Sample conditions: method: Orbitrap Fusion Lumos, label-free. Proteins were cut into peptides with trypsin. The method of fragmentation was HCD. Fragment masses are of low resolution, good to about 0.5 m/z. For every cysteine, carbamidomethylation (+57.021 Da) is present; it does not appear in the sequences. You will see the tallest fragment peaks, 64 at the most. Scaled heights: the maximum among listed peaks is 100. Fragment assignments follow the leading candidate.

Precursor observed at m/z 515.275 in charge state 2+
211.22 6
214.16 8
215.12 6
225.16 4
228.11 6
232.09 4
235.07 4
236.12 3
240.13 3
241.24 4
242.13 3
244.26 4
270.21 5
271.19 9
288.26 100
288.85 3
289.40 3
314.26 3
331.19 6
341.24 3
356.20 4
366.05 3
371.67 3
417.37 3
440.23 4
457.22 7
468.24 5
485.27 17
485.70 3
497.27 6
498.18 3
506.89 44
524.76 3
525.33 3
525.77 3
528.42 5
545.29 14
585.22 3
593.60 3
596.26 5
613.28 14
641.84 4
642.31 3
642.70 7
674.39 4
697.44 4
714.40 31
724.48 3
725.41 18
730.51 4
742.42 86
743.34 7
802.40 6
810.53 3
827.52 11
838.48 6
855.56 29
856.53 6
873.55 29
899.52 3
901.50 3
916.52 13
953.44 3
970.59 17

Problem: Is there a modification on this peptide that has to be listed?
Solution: No modification to report.

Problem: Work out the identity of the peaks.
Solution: 211.22 [b2-NH3] | 228.11 [b2] | 270.21 [y2-H2O] | 271.19 [y2-NH3] | 288.26 [y2] | 356.20 [b3] | 417.37 [y3] | 468.24 [b4-NH3] | 485.27 [b4] | 545.29 [y4] | 596.26 [b5-NH3] | 613.28 [b5] | 674.39 [y5] | 714.40 [a6] | 725.41 [b6-NH3] | 742.42 [b6] | 743.34 [b6 iso1] | 802.40 [y6] | 827.52 [a7] | 838.48 [b7-NH3] | 855.56 [b7] | 873.55 [y7]

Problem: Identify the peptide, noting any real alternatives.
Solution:
#1 RAQEQELR (firm)

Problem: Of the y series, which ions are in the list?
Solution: y2, y3, y4, y5, y6 and y7.

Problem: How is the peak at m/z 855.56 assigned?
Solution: The annotation at m/z 855.56 is b7, which stands for the first 7 residues (RAQEQEL), charge 1+.